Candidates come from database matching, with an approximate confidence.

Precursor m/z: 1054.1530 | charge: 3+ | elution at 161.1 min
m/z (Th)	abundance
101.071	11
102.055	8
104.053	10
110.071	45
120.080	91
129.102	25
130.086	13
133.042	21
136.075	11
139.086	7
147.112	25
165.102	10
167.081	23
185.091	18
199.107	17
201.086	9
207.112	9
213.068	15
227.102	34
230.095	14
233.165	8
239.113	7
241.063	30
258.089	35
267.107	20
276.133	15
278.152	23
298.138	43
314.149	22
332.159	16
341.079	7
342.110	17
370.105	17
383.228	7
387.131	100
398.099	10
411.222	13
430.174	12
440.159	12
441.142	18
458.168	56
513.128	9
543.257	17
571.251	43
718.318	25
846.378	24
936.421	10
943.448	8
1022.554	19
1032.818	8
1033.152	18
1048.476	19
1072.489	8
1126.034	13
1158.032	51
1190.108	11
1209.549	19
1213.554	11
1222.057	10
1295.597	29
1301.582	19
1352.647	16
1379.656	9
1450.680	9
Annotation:
147.112 y1 +K
278.152 y2 +M
943.448 y8
1072.489 y9 +E
1209.549 y10 +H
1379.656 y12 +GI
1450.680 y13 +A
1158.032 y21²⁺
1222.057 y22²⁺ +Q
1295.597 y23²⁺ +F
258.089 b2 +C(+57.02)P
387.131 b3 +E
458.168 b4 +A
571.251 b5 +L
718.318 b6 +F
846.378 b7 +Q
129.102 y1-H2O
130.086 y1-NH3
1126.034 y21-CH4SO²⁺
1213.554 y22-NH3²⁺
440.159 b4-H2O
133.042 a1
230.095 a2
430.174 a4
543.257 a5
1032.818 p-CH4SO³⁺
1048.476 p-NH3³⁺
167.081 internal PS-H2O
185.091 internal PS
199.107 internal PE-CO
201.086 internal EA
227.102 internal PE
239.113 internal HE-CO
267.107 internal HE
276.133 internal FQ
298.138 internal PEA
314.149 internal PSF-H2O
332.159 internal PSF
411.222 internal PEAL
101.071 imm Q
102.055 imm E
104.053 imm M
110.071 imm H
120.080 imm F
136.075 imm Y
1033.152 p-CH4SO³⁺+i
Peptide: C(+57.02)PEALFQPSFLGM(+15.99)ESAGIHESTYNSIMK
Reliability: 0.90
Molecular formula: C138H210N34O45S3
Theoretical neutral mass: 3159.4351 Da
Bonds covered: 13 of 27
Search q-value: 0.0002

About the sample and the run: Source species: Brugia malayi. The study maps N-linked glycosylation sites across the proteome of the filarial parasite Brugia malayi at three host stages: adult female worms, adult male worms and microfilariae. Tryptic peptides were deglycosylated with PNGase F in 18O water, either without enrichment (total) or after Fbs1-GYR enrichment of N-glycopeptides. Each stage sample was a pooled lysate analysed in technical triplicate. The sample: material: whole worms; time: adult male; treatment: PNGase F deglycosylation in 18O water; extract: total tryptic peptides (no enrichment). Proteolysis was carried out with trypsin. Instrument | Q Exactive.